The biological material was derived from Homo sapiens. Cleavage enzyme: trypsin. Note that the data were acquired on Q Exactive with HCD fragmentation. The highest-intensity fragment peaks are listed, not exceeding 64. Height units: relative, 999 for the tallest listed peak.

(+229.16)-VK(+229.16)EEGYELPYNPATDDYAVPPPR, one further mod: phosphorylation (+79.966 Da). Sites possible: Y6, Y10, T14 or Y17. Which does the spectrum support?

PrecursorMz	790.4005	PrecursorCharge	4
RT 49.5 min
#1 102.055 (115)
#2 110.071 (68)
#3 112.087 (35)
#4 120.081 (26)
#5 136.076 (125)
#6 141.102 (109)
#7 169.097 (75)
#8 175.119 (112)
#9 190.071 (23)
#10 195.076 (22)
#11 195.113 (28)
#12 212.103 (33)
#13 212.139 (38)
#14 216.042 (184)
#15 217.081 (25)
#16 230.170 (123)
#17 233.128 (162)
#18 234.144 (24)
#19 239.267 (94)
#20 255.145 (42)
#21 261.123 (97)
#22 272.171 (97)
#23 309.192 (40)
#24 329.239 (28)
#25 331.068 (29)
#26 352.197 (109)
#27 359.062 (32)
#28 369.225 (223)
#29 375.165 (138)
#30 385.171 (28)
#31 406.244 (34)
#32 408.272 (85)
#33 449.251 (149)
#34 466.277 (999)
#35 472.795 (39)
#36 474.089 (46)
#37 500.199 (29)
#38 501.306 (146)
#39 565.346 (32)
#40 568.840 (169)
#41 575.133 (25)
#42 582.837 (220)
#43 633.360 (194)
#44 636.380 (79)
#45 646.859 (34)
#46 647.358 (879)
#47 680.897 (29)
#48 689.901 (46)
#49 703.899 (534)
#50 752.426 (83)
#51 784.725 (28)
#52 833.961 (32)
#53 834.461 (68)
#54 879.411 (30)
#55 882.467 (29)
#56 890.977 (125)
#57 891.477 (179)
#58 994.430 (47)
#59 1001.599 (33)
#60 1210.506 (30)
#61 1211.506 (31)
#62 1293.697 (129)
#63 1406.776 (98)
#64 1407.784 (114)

y7 at 879.411 and y8 at 994.430: consistent with Y17, not with T14. ion(s): b10^2+ at 833.961, b11^2+ at 890.977 and y8 at 994.430 | fits: Y17 | does not fit: Y10. The evidence from b6^2+ at 582.837, b7^2+ at 647.358 and b8^2+ at 703.899 fits Y17 and not Y6. The modified residue is Y17: (+229.16)-VK(+229.16)EEGYELPYNPATDDY(+79.97)AVPPPR.

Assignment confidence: high
Fragment assignments: 175.119 y1 | 272.171 y2 | 369.225 y3 | 466.277 y4 | 565.346 y5 | 636.380 y6 | 879.411 y7 | 994.430 y8 | 1210.506 y10 | 329.239 b1 | 408.272 b3^2+ | 472.795 b4^2+ | 1001.599 b5 | 501.306 b5^2+ | 582.837 b6^2+ | 1293.697 b7 | 647.358 b7^2+ | 1406.776 b8 | 703.899 b8^2+ | 752.426 b9^2+ | 833.961 b10^2+ | 890.977 b11^2+ | 255.145 y2-NH3 | 352.197 y3-NH3 | 449.251 y4-NH3 | 882.467 b11-NH3^2+ | 141.102 int PA-CO | 169.097 int PA | 195.113 int PP | 212.103 int NP | 217.081 int TD | 233.128 int PY-CO | 261.123 int PY | 331.068 int DY(+79.97)-CO | 359.062 int DY(+79.97) | 375.165 int PYN | 385.171 int PATD | 474.089 int DDY(+79.97) | 500.199 int PATDD | 102.055 Imm-E | 112.087 Imm-R-NH3 | 136.076 Imm-Y | 216.042 Imm-Y(ph) | 230.170 cleaved tag | 891.477 b11^2+ iso1 | 1211.506 y10 iso1 | 1407.784 b8 iso1